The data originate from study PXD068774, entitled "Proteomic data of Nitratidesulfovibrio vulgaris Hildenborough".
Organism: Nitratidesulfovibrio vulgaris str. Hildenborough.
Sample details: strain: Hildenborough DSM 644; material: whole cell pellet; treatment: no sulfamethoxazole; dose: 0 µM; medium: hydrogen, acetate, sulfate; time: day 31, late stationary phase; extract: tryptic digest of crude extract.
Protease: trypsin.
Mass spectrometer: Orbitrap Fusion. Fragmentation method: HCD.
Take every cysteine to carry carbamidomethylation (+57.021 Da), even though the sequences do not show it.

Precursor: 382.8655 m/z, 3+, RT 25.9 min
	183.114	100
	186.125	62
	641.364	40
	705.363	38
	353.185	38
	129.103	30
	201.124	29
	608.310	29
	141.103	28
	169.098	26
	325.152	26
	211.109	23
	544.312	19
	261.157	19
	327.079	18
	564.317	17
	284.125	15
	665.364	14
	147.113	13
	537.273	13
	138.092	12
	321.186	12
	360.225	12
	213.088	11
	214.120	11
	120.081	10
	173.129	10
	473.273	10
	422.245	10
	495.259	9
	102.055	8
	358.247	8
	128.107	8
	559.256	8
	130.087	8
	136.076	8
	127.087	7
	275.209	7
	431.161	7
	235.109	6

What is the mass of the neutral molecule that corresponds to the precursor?
Mass (neutral) 1145.575 Da, computed as (m/z − 1.00728) × 3.

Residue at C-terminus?
Lysine (K)

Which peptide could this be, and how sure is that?
EVNVPADM(+15.99)KK
Assignment confidence: 0.99

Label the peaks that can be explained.
102.06 (a1) | 129.10 (y1-H2O) | 130.09 (y1-NH3) | 147.11 (y1) | 201.12 (a2) | 211.11 (b2-H2O) | 275.21 (y2) | 284.13 (PAD internal) | 321.19 (y6-CH4SO++) | 325.15 (b3-H2O) | 353.19 (y6++) | 358.25 (y3-CH4SO) | 422.25 (y3) | 431.16 (PADM(+15.99) internal) | 473.27 (y4-CH4SO) | 537.27 (y4) | 544.31 (y5-CH4SO) | 559.26 (PADM(+15.99)K internal) | 608.31 (y5) | 641.36 (y6-CH4SO) | 705.36 (y6)
Probably mixed in: VTGFVGGK/2 at m/z 382.72, with 261.16 (y3) | 360.23 (y4) | 564.32 (y6) | 665.36 (y7)